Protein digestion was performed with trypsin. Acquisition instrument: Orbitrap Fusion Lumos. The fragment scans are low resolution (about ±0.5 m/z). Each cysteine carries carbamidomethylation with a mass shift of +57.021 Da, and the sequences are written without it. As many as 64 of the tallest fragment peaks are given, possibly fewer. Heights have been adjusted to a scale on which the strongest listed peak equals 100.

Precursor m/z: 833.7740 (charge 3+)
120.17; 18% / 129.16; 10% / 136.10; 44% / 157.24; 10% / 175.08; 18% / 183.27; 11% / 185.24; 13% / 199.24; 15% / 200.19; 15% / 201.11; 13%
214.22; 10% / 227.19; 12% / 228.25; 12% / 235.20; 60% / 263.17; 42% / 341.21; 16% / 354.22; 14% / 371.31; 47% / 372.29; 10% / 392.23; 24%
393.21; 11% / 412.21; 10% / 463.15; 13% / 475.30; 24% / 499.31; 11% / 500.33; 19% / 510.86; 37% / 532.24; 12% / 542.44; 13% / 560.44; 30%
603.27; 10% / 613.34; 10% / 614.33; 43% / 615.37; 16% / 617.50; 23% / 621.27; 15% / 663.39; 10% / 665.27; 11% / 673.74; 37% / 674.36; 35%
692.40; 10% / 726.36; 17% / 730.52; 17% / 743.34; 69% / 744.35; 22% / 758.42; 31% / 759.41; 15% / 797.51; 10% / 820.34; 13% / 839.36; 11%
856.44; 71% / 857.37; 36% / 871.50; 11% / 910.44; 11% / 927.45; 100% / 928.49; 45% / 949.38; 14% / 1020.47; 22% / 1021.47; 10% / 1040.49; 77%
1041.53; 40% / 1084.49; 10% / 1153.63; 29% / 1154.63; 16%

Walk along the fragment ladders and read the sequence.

For the precursor at m/z 833.7740 in charge state 3+, the neutral mass is 2498.300 Da.

Series: y; read from: C-terminus; start: water plus a proton (19.018):
y1 175.08: +156.06 = R
y3 371.31: +196.23 = possibly P + V
y4 500.33: +129.02 = E
y5 614.33: +114.00 = N
y6 743.34: +129.01 = E
y7 856.44: +113.10 = L/I
y8 927.45: +71.01 = A
y9 1040.49: +113.04 = L/I
y10 1153.63: +113.14 = L/I
From the final y ion to the whole peptide (MH+): 1345.68 = a gap (residues unknown)

Here is the b series, read from the N-terminus and starting from a proton (1.007):
b2 263.17: +262.16 = possibly D + F, or D + M(+15.99), or M + M, or V + Y
b3 392.23: +129.06 = E
b4 463.15: +70.92 = A
b6 621.27: +158.12 = possibly A + S, or G + T
b7 692.40: +71.13 = A
b8 820.34: +127.94 = K/Q
b9 949.38: +129.04 = E
b10 1020.47: +71.09 = A

b 1020.47 plus y 1153.63 differs from the neutral mass plus two protons by 326.21 = a gap consistent with Y + Y

Together the steps give <gap 262.16>EA<gap 158.12>A(K/Q)EA<gap 326.21>LLALENE<gap 196.23>R, with each open stretch written as its mass. I and L are not distinguished.

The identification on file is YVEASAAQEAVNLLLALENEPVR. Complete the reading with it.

The gap of 262.16 is YV, calculated 262.132.
The gap of 158.12 is SA, calculated 158.069.
The gap of 326.21 is VNL, calculated 326.195.
The gap of 196.23 is PV, calculated 196.121.
Whole peptide: calculated 2498.302 Da, measured 2498.300.

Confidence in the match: high, 99%
Ions assigned: 927.45 = y8, 1040.49 = y9, 856.44 = y7, 743.34 = y6, 235.20 = a2, 371.31 = y3, 928.49 = y8 iso1, 136.10 = immonium Y, 614.33 = y5, 263.17 = b2, 1041.53 = y9 iso1, 510.86 = b10++, 673.74 = b13++, 857.37 = y7 iso1, 560.44 = b11++, 1153.63 = y10, 392.23 = b3, 617.50 = b12++, 1020.47 = b10, 744.35 = y6 iso1, 500.33 = y4, 175.08 = y1, 730.52 = b14++, 726.36 = y6-NH3, 1154.63 = y10 iso1, 615.37 = y5 iso1, 621.27 = b6, 354.22 = y3-NH3, 949.38 = b9, 820.34 = b8, 463.15 = b4, 532.24 = b5-H2O, 910.44 = y8-NH3, 692.40 = b7, 603.27 = b6-H2O, 372.29 = y3 iso1, 1021.47 = b10 iso1